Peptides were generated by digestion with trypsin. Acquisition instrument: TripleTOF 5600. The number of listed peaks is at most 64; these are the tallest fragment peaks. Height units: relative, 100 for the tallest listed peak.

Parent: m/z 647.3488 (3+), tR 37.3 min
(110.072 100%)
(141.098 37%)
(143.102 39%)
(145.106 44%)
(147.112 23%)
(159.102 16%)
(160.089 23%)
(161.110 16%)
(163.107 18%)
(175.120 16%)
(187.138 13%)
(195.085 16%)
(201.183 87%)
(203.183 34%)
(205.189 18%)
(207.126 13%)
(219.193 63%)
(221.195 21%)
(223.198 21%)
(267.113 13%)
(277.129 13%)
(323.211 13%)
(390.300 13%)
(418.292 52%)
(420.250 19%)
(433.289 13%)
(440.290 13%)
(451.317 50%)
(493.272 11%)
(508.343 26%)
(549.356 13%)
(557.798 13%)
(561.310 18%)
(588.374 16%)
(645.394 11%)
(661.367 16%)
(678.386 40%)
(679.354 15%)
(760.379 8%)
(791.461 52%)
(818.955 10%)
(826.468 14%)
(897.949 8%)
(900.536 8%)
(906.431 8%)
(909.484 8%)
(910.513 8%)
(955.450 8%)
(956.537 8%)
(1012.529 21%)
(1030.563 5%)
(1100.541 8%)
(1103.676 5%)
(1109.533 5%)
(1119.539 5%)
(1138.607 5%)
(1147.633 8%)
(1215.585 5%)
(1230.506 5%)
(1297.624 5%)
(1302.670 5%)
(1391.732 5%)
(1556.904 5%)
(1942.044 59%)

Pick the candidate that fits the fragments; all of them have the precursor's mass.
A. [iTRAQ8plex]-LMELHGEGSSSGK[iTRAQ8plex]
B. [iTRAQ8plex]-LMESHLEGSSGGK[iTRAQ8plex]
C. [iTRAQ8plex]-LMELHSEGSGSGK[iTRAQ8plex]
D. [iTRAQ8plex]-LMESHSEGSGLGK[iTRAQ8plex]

The answer is [iTRAQ8plex]-LMELHGEGSSSGK[iTRAQ8plex], option A. How many b and y ions does each candidate match? 10 for A, 5 for B, 7 for C and 5 for D.

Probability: 0.99
Peak labels: imm(H) 110.072; a1 390.300; b1 418.292; y1 451.317; b6++ 493.272; y2 508.343; b7++ 557.798; b3 678.386; b4 791.461; y6 826.468; b5-H2O 910.513; y8 1012.529; y11 1391.732